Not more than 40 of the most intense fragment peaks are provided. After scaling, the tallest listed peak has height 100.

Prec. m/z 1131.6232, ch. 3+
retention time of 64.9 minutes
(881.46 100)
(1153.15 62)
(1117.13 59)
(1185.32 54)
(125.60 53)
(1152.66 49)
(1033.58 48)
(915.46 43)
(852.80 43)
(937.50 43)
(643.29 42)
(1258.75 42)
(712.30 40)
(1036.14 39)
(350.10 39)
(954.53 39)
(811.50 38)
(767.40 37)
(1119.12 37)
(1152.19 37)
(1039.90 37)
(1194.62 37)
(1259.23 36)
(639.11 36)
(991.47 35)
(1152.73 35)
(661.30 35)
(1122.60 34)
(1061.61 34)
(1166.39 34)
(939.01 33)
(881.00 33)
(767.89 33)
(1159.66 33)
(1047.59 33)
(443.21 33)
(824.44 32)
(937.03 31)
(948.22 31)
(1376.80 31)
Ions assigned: 881.46 (b15++); 1153.15 (b20++); 1117.13 (b19++); 937.50 (b16++); 643.29 (y5+); 1258.75 (b22++); 767.89 (b13++); 443.21 (b4+); 824.44 (b14++)
Possible sequences:
1) TVELN[Deamidated]RTSLYWGLLLIFVLAVLFSSYIFN - 0.65
2) something else - 0.35
Measured neutral mass: 3391.848 Da

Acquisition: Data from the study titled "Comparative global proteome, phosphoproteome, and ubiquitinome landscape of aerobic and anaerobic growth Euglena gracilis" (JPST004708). This one is from Euglena gracilis. The sample: strain: NIES-48; material: cells; treatment: anaerobic (sealed, dark, no shaking, 2 days); medium: nitrogen-free modified Cramer-Myers medium pH 3.5; extract: K-epsilon-GG ubiquitin remnant peptide enrichment; method: timsTOF HT, 60 min gradient, DDA. Protease used: trypsin. MS2 resolution: low (0.5 m/z tolerance).